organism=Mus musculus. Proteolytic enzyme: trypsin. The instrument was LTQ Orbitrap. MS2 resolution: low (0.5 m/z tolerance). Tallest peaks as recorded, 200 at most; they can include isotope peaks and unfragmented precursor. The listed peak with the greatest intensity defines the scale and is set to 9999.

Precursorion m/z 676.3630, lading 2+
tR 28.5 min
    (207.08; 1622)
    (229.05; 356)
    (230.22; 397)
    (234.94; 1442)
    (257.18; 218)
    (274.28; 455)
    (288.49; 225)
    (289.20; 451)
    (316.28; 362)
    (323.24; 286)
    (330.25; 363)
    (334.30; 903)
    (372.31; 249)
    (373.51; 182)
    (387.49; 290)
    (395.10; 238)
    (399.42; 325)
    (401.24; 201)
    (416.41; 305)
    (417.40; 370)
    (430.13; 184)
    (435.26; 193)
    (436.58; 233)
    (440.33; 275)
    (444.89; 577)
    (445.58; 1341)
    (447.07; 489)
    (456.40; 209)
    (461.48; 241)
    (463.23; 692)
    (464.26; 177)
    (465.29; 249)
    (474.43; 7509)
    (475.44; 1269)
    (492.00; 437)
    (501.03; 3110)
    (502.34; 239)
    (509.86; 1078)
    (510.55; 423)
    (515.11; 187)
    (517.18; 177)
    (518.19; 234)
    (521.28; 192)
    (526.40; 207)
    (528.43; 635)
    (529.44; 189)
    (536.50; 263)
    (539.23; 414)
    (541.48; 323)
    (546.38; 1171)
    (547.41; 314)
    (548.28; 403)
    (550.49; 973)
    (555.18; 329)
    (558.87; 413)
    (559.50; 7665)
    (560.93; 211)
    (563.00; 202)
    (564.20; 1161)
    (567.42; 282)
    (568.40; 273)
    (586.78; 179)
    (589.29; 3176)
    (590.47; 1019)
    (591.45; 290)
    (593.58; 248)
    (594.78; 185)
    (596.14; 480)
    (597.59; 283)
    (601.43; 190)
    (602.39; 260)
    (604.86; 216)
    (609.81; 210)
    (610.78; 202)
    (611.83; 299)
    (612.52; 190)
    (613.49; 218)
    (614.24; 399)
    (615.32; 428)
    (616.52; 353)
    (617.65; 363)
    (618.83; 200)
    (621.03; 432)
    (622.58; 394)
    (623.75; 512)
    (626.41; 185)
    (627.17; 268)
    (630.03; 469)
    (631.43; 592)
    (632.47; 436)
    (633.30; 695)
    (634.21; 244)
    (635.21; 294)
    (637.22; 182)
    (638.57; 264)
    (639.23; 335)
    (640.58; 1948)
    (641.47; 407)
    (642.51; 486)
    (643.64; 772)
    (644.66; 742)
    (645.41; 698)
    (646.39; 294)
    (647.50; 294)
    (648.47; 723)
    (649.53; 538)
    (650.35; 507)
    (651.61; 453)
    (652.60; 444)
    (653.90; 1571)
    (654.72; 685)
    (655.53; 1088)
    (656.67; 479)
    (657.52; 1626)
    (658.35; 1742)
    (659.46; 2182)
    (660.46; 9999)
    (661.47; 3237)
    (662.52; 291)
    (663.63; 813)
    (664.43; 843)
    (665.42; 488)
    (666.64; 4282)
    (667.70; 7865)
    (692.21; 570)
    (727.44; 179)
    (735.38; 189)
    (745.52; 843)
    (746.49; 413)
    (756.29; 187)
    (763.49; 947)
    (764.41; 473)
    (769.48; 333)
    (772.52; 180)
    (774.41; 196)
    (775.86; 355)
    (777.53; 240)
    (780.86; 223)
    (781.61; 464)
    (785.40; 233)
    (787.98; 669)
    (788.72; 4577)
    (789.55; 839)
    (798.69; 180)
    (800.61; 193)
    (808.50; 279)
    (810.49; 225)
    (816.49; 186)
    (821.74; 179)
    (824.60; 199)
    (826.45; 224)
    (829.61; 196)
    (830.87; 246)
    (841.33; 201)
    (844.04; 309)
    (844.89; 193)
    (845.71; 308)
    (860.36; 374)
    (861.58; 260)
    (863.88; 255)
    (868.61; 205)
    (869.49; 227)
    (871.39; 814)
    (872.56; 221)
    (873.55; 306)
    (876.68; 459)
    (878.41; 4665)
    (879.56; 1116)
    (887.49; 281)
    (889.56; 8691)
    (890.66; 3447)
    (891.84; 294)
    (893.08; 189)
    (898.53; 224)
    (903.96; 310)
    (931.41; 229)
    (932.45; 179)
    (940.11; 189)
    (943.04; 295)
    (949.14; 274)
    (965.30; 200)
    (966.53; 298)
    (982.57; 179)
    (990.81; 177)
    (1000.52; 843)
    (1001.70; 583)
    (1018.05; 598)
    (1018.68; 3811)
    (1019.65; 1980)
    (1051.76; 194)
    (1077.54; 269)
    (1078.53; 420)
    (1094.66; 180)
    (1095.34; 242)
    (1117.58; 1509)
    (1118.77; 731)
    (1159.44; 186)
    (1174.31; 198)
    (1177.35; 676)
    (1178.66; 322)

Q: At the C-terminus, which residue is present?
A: Arginine, R.

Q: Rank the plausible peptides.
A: SFVETKADSIVR
Conf.: confident, 99%

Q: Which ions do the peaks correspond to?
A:
a(2): 207.08
b(2): 234.94
y(2): 274.28
b(3)-H2O: 316.28
b(3): 334.30
y(8)++: 445.58
b(4): 463.23
b(4) M+1: 464.26
y(4): 474.43
y(4) M+1: 475.44
y(9)++: 509.86
b(5)-H2O: 546.38
b(5)-H2O M+1: 547.41
y(10)-H2O++: 550.49
y(10)++: 559.50
b(5): 564.20
y(5): 589.29
y(5) M+1: 590.47
y(6): 660.46
y(6) M+1: 661.47
a(6): 664.43
prec-H2O++: 667.70
b(7)-H2O: 745.52
b(7): 763.49
b(7) M+1: 764.41
y(7): 788.72
y(7) M+1: 789.55
b(8): 878.41
b(8) M+1: 879.56
y(8): 889.56
y(8) M+1: 890.66
y(9)-H2O: 1000.52
y(9)-H2O M+1: 1001.70
y(9): 1018.68
y(9) M+1: 1019.65
b(10): 1078.53
y(10): 1117.58
y(10) M+1: 1118.77

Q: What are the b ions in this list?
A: b2, b3, b4, b5, b7, b8 and b10.

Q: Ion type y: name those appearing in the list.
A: y2, y4, y5, y6, y7, y8, y9 and y10.

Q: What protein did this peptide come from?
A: 1-phosphatidylinositol 4,5-bisphosphate phosphodiesterase gamma-2 (Plcg2, Q8CIH5), residues 957 to 968.